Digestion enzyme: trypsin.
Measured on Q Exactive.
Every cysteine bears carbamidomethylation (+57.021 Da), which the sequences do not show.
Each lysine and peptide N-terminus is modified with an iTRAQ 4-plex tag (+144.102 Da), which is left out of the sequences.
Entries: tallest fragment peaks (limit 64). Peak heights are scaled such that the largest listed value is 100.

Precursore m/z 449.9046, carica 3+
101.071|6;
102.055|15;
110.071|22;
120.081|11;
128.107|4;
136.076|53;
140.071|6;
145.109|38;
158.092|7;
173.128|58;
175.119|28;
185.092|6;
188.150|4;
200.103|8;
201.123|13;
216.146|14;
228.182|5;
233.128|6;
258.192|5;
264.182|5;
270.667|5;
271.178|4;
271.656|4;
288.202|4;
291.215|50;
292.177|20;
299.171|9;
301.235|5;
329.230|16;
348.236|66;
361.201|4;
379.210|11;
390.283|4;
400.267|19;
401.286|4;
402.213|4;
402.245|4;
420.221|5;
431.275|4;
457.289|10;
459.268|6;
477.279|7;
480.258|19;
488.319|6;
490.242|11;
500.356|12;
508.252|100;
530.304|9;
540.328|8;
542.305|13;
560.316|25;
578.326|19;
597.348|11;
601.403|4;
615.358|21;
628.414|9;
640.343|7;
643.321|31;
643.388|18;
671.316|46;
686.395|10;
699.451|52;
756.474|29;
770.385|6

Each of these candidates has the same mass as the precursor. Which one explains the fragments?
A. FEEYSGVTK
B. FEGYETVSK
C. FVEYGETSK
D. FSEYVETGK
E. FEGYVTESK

Candidate D, FSEYVETGK. Ion types: b and y; matched: 2 for A, 2 for B, 2 for C, 8 for D and 2 for E.

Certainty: secure
Identified fragments:
- y1, 291.215
- y2, 348.236
- y4, 578.326
- b1, 292.177
- b2, 379.210
- b3, 508.252
- b4, 671.316
- b5, 770.385
- y3-H2O, 431.275
- y4-H2O, 560.316
- b2-H2O, 361.201
- b3-H2O, 490.242
- a1, 264.182
- a3, 480.258
- a4, 643.321
- imm(E), 102.055
- imm(F), 120.081
- imm(Y), 136.076
- intact tag, 145.109